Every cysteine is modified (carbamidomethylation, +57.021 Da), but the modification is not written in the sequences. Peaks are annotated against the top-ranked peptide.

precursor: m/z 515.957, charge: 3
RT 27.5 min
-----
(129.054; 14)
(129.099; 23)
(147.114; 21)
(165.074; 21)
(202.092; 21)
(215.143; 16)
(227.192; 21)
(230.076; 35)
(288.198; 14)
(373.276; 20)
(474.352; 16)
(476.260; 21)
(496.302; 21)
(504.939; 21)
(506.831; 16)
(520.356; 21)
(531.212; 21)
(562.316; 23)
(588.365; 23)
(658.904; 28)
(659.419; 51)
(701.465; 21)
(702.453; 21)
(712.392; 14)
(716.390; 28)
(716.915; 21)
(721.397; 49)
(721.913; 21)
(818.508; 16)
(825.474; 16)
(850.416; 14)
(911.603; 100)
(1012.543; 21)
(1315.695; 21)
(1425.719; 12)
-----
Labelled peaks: y(1) = 147.114; b(2) = 230.076; y(3) = 373.276; y(9)^2 = 520.356; y(5) = 588.365; y(11)^2 = 658.904; y(6) = 701.465; y(8) = 911.603
Best candidate: NDNYKPLLNTLIK (high)
Modified residues: none
Calculated mass: 1544.8562 Da
Bond coverage: 7 of 12
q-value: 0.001
Species: Opisthorchis viverrini

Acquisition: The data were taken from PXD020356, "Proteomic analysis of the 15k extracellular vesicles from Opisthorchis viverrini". Organism(s): Opisthorchis viverrini. The study characterises the proteome of the larger extracellular vesicles (microvesicles pelleting at 15,000 g) released by the liver fluke Opisthorchis viverrini. Vesicles were split into surface-exposed peptides, luminal cargo and membrane-associated proteins, and each fraction was analysed by LC-MS/MS. Conditions of this sample: material: extracellular vesicles pelleting at 15,000 g (microvesicles); extract: EV cargo (luminal) proteins. The proteins underwent trypsin digestion. Acquisition was done on TripleTOF 6600.